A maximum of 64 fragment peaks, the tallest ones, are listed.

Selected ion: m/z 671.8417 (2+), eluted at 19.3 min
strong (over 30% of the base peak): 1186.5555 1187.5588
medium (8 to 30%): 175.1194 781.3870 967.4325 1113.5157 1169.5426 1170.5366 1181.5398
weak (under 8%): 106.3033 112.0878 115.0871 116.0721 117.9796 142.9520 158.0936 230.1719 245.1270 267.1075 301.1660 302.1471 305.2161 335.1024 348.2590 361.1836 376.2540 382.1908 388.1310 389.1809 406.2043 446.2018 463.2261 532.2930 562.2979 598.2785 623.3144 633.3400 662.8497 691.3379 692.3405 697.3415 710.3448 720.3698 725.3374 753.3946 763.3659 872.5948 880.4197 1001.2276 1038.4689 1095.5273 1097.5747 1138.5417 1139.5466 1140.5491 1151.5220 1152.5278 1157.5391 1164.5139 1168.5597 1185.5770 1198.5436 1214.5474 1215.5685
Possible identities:
* (tmtpro)-ASC(cam)SAVGSGSR (high, 99%)
Chemical formula: C46[13C]7H92N16[15N]2O20S | Theoretical neutral mass: 1341.6632 Da | Error: +4.2 ppm | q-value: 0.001 | From protein: MAP/microtubule affinity-regulating kinase 4 (Mark4, Q8CIP4) | Position in protein: 457-467 | Species: Mus musculus | Measured neutral mass: 1341.669 Da
Fragment assignments:
175.1194  y1
406.2043  y4
463.2261  y5
562.2979  y6
633.3400  y7
720.3698  y8
967.4325  y10
376.2540  b1
623.3144  b3
710.3448  b4
781.3870  b5
1168.5597  b10
158.0936  y1-NH3
245.1270  y2-NH3
301.1660  y3-H2O
302.1471  y3-NH3
389.1809  y4-NH3
446.2018  y5-NH3
692.3405  b4-H2O
763.3659  b5-H2O
348.2590  a1
753.3946  a5
335.1024  int SC(cam)S
112.0878  R-NH3 immonium
305.2161  intact tag

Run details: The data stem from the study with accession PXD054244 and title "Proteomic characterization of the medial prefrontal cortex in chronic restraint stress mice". The sample analysed here came from Mus musculus. The sample: material: medial prefrontal cortex. For digestion, trypsin was used. The instrument in this experiment was Orbitrap Fusion Lumos.